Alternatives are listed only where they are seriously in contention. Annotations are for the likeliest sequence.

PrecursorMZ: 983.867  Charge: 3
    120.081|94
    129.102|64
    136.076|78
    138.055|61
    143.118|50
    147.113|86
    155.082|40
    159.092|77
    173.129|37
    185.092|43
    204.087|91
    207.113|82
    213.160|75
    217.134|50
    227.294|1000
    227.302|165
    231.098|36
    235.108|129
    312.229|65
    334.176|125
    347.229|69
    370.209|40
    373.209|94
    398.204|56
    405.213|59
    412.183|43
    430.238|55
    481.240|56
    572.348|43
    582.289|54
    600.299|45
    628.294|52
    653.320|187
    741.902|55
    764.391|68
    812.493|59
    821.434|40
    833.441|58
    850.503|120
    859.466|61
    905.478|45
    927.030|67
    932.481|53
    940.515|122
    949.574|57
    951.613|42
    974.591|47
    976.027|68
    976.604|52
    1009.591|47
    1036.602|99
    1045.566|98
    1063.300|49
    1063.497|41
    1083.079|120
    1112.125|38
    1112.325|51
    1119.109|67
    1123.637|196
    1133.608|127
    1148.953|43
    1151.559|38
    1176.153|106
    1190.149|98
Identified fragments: 147.113 y1; 347.229 y3; 850.503 y7; 949.574 y8; 1036.602 y9; 1123.637 y10; 1119.109 y20++; 600.299 b6; 764.391 b14++; 129.102 y1-H2O; 582.289 b6-H2O; 143.118 a2; 136.076 Y immonium
Assignment: AVDQSVLLM(ox)KPEAELSVSSVYNLLTVK - good, 90%
PTMs: oxidation on M9
Chemical formula: C131H221N31O43S
Intensity explained: 19%
Bonds covered: 9 of 26
Protein: Pregnancy zone protein (PZP, P20742)
Protein's organism: Homo sapiens
Residues the ladder does not order: A1-V6, L8-E14, L15-V17, Y21-L24, T25-V26

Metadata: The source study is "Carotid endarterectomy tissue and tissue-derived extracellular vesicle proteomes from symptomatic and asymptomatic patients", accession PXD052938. The specimen is from Homo sapiens. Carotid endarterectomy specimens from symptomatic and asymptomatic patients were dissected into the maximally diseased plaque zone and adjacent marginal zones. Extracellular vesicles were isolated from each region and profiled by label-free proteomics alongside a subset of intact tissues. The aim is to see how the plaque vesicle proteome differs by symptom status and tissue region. Proteins were cut into peptides with trypsin. Mass spectrometer Orbitrap Exploris 480, fragmentation HCD.